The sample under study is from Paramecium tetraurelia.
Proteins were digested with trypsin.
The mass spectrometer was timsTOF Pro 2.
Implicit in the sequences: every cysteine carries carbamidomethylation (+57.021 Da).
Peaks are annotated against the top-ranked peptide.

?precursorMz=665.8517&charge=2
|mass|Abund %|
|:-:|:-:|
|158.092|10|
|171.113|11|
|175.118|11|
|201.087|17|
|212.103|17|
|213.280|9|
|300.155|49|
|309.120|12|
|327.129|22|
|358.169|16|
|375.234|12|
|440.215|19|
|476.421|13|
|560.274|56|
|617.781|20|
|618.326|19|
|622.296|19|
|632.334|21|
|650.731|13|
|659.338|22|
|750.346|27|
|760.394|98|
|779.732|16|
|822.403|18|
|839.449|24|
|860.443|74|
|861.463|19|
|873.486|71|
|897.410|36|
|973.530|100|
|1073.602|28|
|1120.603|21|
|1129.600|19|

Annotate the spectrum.
158.092 [y1-17] | 175.118 [y1] | 327.129 [b3-18] | 375.234 [y3] | 440.215 [b4-18] | 632.334 [y5] | 760.394 [y6] | 873.486 [y7] | 1073.602 [y9]

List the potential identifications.
EQSLLQEQLSR
Match confidence: 0.99